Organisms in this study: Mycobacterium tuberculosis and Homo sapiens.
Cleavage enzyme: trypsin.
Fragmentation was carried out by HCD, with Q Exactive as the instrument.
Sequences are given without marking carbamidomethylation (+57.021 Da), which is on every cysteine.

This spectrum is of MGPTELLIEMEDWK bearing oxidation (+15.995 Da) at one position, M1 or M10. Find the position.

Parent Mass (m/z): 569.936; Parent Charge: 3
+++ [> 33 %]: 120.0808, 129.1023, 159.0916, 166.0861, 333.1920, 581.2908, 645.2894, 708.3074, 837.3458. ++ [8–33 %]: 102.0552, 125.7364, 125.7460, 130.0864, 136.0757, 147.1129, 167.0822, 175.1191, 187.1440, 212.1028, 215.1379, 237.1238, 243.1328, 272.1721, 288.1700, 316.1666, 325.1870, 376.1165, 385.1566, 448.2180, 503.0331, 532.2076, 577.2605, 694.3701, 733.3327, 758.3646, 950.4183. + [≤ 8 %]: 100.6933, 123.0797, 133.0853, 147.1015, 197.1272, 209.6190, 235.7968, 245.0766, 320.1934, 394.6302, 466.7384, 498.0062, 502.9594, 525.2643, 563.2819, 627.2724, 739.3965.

The signal assigned to b6 at 645.2894, y5 at 708.3074 and y6 at 837.3458 is compatible with M1 and not with M10. M(+15.99)GPTELLIEMEDWK, with M1 as the site.

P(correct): 0.99
Peaks accounted for:
102.06: imm E
129.10: y1-H2O
130.09: y1-NH3
147.11: y1
159.09: imm W
316.17: y2-NH3
333.19: y2
376.12: internal MED
385.16: b4-H2O
448.22: y3
532.21: b5
577.26: y4
581.29: b6-CH4SO
627.27: b6-H2O
645.29: b6
708.31: y5
758.36: b7
837.35: y6
950.42: y7